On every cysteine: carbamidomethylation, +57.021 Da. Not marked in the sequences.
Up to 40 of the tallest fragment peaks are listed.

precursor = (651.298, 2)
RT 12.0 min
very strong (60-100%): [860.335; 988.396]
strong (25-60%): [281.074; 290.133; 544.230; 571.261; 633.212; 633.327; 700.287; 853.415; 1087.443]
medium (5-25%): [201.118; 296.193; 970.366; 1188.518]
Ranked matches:
* ITVGACEGSHDR - 90%
Modifications: only the fixed ones
Chemical formula: C51H84N18O20S
Calculated mass: 1300.5830 Da
Intensity explained: 64%
Bonds covered: 5 of 11
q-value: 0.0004
Precursor neutral mass: 1300.581 Da
Order not fixed by the main ion series: G4-A5, C6-E7, G8-R12
Explained peaks: 571.261 = y5; 860.335 = y7; 988.396 = y9; 1087.443 = y10; 544.230 = y10++; 1188.518 = y11; 970.366 = y9-H2O; 296.193 = b3-H2O

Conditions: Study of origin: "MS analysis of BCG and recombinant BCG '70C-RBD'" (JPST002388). Digestion: trypsin. Spectrometer: TripleTOF 5600.